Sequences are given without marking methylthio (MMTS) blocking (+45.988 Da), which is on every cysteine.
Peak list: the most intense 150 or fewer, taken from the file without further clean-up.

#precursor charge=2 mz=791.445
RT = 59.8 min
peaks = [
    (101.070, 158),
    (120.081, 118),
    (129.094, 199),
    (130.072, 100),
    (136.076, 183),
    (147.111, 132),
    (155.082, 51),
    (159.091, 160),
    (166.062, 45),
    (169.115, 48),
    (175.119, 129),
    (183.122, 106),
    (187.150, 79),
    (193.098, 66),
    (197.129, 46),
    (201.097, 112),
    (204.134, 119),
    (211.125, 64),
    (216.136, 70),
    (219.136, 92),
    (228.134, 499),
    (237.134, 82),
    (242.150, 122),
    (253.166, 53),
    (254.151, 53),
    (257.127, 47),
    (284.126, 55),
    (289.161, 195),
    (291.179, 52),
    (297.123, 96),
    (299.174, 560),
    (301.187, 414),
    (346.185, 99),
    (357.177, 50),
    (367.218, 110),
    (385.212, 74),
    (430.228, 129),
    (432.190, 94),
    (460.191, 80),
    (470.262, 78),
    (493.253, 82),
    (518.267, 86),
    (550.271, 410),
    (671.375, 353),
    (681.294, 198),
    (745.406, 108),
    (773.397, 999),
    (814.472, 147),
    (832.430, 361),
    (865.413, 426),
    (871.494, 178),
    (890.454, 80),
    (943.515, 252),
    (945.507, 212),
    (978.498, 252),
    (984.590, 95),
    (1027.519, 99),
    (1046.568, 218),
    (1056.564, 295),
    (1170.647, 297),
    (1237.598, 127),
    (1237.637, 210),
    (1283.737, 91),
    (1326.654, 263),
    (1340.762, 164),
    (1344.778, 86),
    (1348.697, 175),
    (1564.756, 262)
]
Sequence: LNAINIELATVEPGK, 99%
Modifications: none
Elemental formula: C70H120N18O23
Explained intensity: 24%
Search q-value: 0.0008
Measured neutral mass: 1580.875 Da
Residues the ladder does not order: L1-N2, N5-I6, L8-V11
Annotation:
y(1)	147.111
y(2)	204.134
y(3)	301.187
y(4)	430.228
y(8)	814.472
y(9)	943.515
y(11)	1170.647
y(12)	1283.737
b(2)	228.134
b(3)	299.174
int EPG	284.126
int NIE	357.177
int INIE	470.262

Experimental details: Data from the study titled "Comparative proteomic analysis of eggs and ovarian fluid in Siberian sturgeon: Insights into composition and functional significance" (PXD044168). Organism(s): Acipenser baerii. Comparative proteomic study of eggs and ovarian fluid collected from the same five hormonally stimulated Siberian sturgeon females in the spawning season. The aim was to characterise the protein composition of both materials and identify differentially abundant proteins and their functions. The protease here was trypsin. Instrument: Orbitrap Exploris 480.